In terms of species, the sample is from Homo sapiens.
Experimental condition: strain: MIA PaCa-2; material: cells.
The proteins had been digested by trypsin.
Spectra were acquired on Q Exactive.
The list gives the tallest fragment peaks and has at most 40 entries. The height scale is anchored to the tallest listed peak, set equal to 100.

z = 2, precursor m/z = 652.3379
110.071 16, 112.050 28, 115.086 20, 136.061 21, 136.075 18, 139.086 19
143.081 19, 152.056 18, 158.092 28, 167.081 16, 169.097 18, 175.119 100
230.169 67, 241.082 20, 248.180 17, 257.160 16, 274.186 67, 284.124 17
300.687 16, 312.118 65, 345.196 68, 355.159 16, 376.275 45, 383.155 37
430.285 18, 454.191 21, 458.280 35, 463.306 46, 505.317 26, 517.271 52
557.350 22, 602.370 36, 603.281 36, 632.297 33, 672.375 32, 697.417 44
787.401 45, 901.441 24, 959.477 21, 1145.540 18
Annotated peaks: 175.119 -> y1, 274.186 -> y2, 517.271 -> y4, 632.297 -> y5, 959.477 -> y8, 345.196 -> b1, 458.280 -> b2, 557.350 -> b3, 672.375 -> b4, 787.401 -> b5, 901.441 -> b6, 158.092 -> y1-NH3, 257.160 -> y2-NH3, 430.285 -> a2, 230.169 -> intact tag
ID: (tmt)-DIVDDNEVR (99%)
Modifications: a TMT 6/10/11-plex tag on the N-terminus
Molecular formula: C51[13C]4H91N14[15N]O21
Calculated mass: 1302.6618 Da
Intensity explained: 49%
Bond coverage: 8 of 8
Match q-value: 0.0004
Protein match: AT-rich interactive domain-containing protein 2 (ARID2, Q68CP9)
Species: Homo sapiens
Measured neutral mass: 1302.661 Da